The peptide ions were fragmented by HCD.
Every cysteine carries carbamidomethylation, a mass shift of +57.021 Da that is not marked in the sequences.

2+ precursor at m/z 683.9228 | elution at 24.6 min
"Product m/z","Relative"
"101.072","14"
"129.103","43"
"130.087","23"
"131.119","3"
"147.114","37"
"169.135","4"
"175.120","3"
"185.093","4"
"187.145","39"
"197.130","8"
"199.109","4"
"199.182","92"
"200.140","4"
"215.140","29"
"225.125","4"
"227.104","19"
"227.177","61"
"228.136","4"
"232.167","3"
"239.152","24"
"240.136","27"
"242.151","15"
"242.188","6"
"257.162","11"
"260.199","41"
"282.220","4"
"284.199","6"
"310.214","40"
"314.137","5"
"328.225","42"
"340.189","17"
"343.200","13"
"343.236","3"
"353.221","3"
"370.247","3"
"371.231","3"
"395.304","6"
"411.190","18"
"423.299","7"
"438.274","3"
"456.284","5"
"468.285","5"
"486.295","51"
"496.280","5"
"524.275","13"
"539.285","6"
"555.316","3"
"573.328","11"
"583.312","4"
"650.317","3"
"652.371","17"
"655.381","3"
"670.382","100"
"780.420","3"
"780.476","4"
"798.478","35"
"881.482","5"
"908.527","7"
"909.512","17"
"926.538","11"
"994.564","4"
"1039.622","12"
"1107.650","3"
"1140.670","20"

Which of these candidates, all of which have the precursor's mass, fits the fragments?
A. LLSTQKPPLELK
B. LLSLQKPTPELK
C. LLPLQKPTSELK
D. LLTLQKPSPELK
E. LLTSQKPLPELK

D.

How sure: almost certain
Annotation:
ion	m/z
y6	670.382
a2	199.182
b2	227.177
y4	486.295
y1-H2O	129.103
b3	328.225
y2	260.199
b3-H2O	310.214
int. LT-CO	187.145
y1	147.114
y7	798.478
int. LT	215.140
y1-NH3	130.087
y10	1140.670
int. PE	227.104
int. PSPE	411.190
y8-NH3	909.512
y6-H2O	652.371
int. PEL	340.189
int. LQ	242.151
imm. Q	101.072
int. TLQ	343.200
int. PSPEL	524.275
y9	1039.622
y8	926.538
y5	573.328
int. QK	257.162
int. LT-H2O	197.130
b4-H2O	423.299
y8-H2O	908.527
y2-H2O	242.188
y4-H2O	468.285
int. SPE	314.137
int. LTLQ	456.284
int. PS	185.093
int. PE-CO	199.109
int. LQK	370.247
b10	1107.650
y3-H2O	371.231
y5-H2O	555.316